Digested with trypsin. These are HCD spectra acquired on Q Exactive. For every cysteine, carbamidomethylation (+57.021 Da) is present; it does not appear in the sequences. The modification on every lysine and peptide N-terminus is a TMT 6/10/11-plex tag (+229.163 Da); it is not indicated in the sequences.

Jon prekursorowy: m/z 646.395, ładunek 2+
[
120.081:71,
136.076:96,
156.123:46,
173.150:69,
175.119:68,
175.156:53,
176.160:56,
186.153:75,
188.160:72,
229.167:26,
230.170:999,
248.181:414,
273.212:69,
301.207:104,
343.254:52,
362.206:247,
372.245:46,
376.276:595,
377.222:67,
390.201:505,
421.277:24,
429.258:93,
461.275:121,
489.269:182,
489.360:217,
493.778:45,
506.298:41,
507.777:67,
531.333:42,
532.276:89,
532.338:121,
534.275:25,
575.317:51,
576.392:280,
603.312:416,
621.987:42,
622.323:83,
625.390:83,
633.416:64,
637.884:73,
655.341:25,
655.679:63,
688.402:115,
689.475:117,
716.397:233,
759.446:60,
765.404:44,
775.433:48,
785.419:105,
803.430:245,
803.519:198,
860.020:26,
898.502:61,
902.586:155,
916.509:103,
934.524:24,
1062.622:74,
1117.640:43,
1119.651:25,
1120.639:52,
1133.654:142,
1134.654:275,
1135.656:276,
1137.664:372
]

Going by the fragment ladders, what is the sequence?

Precursor at m/z 646.395 and 2+, hence neutral mass 1290.775 Da.

With water plus a proton (19.018) as the starting point, the y ladder from the C-terminus reads:
y1 376.276: +357.258 = K(+229.16)
y2 489.360: +113.084 = L/I
y3 576.392: +87.032 = S
y4 689.475: +113.083 = L/I
y5 803.519: +114.044 = N
y6 902.586: +99.067 = V
Gap between the last y ion and the whole peptide (MH+): 389.20 = C(+57.02) with the terminal +229.16

The b-ion series, read from the N-terminus, with a start of 1.007 (one proton):
b1 390.201: +389.194 = C(+57.02) with the terminal +229.16
b2 489.269: +99.068 = V
b3 603.312: +114.043 = N
b4 716.397: +113.085 = L/I
b5 803.430: +87.033 = S
b6 916.509: +113.079 = L/I
Difference between MH+ less water and the last b ion: 357.26 = K(+229.16)

We match the spectrum to CVNLSIK, calculated mass 1290.774 Da. The steps do not tell L from I, so the letters chosen there are not shown by the ladders.

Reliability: 99%
Annotation:
230.170,tag ion
362.206,a1
376.276,y1
390.201,b1
461.275,a2
489.269,b2
489.360,y2
575.317,a3
576.392,y3
603.312,b3
637.884,precursor-NH3++
688.402,a4
689.475,y4
716.397,b4
775.433,a5
785.419,b5-H2O
803.430,b5
803.519,y5
898.502,b6-H2O
902.586,y6
916.509,b6